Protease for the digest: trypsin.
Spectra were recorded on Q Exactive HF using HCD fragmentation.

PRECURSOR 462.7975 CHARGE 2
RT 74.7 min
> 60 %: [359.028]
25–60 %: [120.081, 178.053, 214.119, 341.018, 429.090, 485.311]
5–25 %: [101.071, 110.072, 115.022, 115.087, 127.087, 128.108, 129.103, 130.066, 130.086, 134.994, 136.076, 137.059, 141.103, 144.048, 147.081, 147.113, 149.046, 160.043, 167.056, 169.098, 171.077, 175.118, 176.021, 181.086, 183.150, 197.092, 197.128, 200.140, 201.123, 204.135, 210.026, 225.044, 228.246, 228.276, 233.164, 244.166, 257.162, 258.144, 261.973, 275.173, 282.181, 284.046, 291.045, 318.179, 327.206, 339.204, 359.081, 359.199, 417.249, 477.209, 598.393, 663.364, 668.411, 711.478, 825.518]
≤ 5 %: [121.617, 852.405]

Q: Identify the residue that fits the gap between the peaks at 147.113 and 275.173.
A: Gap: 128.060 | Match: glutamine (Q) | Residue mass: 128.059

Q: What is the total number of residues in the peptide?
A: The peptide is 8 residues long.

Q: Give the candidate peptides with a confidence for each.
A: VNLLPLQK
Confidence: almost certain

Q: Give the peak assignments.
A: [(101.071, "immonium Q"), (129.103, "y1-H2O+"), (130.086, "y1-NH3+"), (147.113, "y1+"), (197.092, "b2-NH3+"), (214.119, "b2+"), (257.162, "y2-H2O+"), (258.144, "y2-NH3+"), (275.173, "y2+"), (327.206, "b3+"), (339.204, "int PLQ"), (485.311, "y4+"), (598.393, "y5+"), (711.478, "y6+"), (825.518, "y7+")]

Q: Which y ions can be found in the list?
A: y1, y2, y4, y5, y6 and y7.